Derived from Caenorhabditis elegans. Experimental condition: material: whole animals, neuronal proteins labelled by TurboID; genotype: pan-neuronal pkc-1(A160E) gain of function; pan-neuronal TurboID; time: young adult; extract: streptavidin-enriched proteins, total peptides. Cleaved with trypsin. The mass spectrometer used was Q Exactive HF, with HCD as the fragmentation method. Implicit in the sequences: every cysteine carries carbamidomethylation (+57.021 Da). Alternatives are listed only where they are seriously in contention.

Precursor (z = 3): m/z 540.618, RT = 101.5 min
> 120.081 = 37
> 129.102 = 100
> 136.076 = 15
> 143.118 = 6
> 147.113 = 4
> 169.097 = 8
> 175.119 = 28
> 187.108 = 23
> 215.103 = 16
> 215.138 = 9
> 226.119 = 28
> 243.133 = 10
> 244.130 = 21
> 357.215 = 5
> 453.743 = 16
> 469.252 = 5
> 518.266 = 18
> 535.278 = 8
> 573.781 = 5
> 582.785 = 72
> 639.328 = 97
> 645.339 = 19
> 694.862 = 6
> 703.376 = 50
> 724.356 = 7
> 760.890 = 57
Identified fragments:
120.081 → F immonium
175.119 → y1
187.108 → a2
215.103 → b2
215.138 → internal LE-CO
243.133 → internal LE
244.130 → internal DK
357.215 → internal DKL
453.743 → y7(2+)
469.252 → y11(3+)
518.266 → y8(2+)
573.781 → y9-H2O(2+)
582.785 → y9(2+)
639.328 → y10(2+)
694.862 → y11-NH3(2+)
703.376 → y11(2+)
760.890 → y12(2+)
First choice: VDKLEEVEEAFRR (99%)
Mods: none
Calculated mass: 1618.8315 Da
Bonds covered: 7 of 12
Protein: Pyruvate carboxylase 1 (pyc-1, O17732)
Position in protein: 202-214
Neutral mass: 1618.832 Da
Order not fixed by the main ion series: V7-R12